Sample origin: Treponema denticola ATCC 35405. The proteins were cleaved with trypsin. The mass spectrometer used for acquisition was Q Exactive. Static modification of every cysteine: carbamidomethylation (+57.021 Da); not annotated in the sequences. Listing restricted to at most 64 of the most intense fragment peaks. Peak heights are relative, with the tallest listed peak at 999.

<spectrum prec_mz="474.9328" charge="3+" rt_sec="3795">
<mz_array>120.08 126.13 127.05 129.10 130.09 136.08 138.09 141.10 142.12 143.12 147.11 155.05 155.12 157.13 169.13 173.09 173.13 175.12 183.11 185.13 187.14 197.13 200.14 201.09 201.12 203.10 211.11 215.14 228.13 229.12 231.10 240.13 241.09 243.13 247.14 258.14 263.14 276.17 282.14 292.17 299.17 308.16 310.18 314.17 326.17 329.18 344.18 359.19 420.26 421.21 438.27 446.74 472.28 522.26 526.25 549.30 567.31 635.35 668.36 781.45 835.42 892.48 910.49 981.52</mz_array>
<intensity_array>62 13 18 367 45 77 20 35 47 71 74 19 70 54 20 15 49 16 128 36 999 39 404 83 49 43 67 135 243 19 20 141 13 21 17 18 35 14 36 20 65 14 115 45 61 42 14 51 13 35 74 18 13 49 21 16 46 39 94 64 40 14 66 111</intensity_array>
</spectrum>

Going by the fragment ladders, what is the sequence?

Precursor m/z 474.9328, charge 3+, neutral mass 1421.777 Da.

In the y series, reading runs from the C-terminus and begins at water plus a proton (19.018):
y1 147.11: +128.09 = K
y2 310.18: +163.07 = Y
y3 438.27: +128.09 = K
y4 567.31: +129.04 = E
y5 668.36: +101.05 = T
y6 781.45: +113.09 = L/I
y7 910.49: +129.04 = E
y8 981.52: +71.03 = A
What remains between the final y ion and the whole peptide (MH+)? 441.26 = an unresolved gap

In the b series, reading runs from the N-terminus and begins at a proton (1.007):
b2 215.14: +214.13 = maybe L/I + T; order not shown
b3 329.18: +114.04 = N

Given the precursor mass, the b ion at 329.18 and the y ion at 981.52 break bonds that are 113.09 apart: L/I

From these steps alone: <214.13>NLAELTEKYK. Any L could be I.

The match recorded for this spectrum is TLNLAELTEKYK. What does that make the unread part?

214.13 Da is TL, whose residues add up to 214.132.
The peptide's calculated mass is 1421.777 Da.

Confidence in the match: 99%
Matched peaks: 147.11 (y(1)+ +K) | 310.18 (y(2)+ +Y) | 438.27 (y(3)+ +K) | 567.31 (y(4)+ +E) | 668.36 (y(5)+ +T) | 781.45 (y(6)+ +L) | 910.49 (y(7)+ +E) | 981.52 (y(8)+ +A) | 215.14 (b(2)+ +TL) | 329.18 (b(3)+ +N) | 129.10 (y(1)-H2O+) | 130.09 (y(1)-NH3+) | 292.17 (y(2)-H2O+) | 420.26 (y(3)-H2O+) | 549.30 (y(4)-H2O+) | 326.17 (y(5)-NH3++) | 892.48 (y(7)-H2O+) | 446.74 (y(7)-H2O++) | 197.13 (b(2)-H2O+) | 187.14 (a(2)+) | 157.13 (internal-LA-CO) | 173.09 (internal-AE-CO) | 185.13 (internal-LA) | 200.14 (internal-LN-CO) | 201.09 (internal-AE) | 203.10 (internal-TE-CO) | 228.13 (internal-LN) | 231.10 (internal-TE) | 240.13 (internal-EK-H2O) | 243.13 (internal-EL) | 258.14 (internal-EK) | 299.17 (internal-NLA) | 314.17 (internal-LAE) | 344.18 (internal-ELT) | 359.19 (internal-TEK) | 421.21 (internal-EKY) | 472.28 (internal-LTEK) | 522.26 (internal-TEKY) | 136.08 (imm(Y))